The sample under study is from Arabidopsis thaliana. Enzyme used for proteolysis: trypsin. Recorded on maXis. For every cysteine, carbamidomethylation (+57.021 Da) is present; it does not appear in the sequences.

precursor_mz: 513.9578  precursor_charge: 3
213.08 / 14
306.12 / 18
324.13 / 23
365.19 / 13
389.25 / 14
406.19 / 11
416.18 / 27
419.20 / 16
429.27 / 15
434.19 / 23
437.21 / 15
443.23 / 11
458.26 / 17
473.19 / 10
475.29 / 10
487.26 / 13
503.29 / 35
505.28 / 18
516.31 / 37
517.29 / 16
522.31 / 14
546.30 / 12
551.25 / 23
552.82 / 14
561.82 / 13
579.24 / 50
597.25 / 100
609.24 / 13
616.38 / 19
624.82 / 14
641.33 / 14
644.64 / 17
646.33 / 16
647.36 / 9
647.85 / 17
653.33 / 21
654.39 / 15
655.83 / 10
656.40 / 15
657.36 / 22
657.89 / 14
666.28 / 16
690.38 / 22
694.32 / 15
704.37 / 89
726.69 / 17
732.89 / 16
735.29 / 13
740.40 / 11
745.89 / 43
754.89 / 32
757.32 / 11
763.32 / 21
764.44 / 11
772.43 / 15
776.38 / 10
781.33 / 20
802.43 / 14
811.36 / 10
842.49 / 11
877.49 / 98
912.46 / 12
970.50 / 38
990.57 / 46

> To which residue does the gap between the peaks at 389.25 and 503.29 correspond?
Here the gap is 114.04, a match for asparagine (N) with its residue mass of 114.04.

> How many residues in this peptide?
A total of 13 residues.

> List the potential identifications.
1) ILEGHLNFLNTIR | firm

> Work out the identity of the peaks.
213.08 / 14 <unknown>
306.12 / 18 <unknown>
324.13 / 23 <unknown>
365.19 / 13 <unknown>
389.25 / 14 <y3>
406.19 / 11 <unknown>
416.18 / 27 <unknown>
419.20 / 16 <unknown>
429.27 / 15 <unknown>
434.19 / 23 <unknown>
437.21 / 15 <unknown>
443.23 / 11 <unknown>
458.26 / 17 <unknown>
473.19 / 10 <unknown>
475.29 / 10 <unknown>
487.26 / 13 <unknown>
503.29 / 35 <y4>
505.28 / 18 <unknown>
516.31 / 37 <unknown>
517.29 / 16 <unknown>
522.31 / 14 <unknown>
546.30 / 12 <unknown>
551.25 / 23 <unknown>
552.82 / 14 <unknown>
561.82 / 13 <unknown>
579.24 / 50 <unknown>
597.25 / 100 <unknown>
609.24 / 13 <unknown>
616.38 / 19 <y5>
624.82 / 14 <unknown>
641.33 / 14 <unknown>
644.64 / 17 <unknown>
646.33 / 16 <unknown>
647.36 / 9 <unknown>
647.85 / 17 <unknown>
653.33 / 21 <unknown>
654.39 / 15 <unknown>
655.83 / 10 <unknown>
656.40 / 15 <unknown>
657.36 / 22 <unknown>
657.89 / 14 <unknown>
666.28 / 16 <unknown>
690.38 / 22 <unknown>
694.32 / 15 <unknown>
704.37 / 89 <unknown>
726.69 / 17 <unknown>
732.89 / 16 <unknown>
735.29 / 13 <unknown>
740.40 / 11 <unknown>
745.89 / 43 <unknown>
754.89 / 32 <unknown>
757.32 / 11 <unknown>
763.32 / 21 <unknown>
764.44 / 11 <unknown>
772.43 / 15 <unknown>
776.38 / 10 <unknown>
781.33 / 20 <unknown>
802.43 / 14 <unknown>
811.36 / 10 <unknown>
842.49 / 11 <unknown>
877.49 / 98 <y7>
912.46 / 12 <unknown>
970.50 / 38 <unknown>
990.57 / 46 <y8>

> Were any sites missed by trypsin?
The peptide contains none.

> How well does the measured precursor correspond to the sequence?
Against the calculated m/z of 513.9596, the error is -3.5 ppm.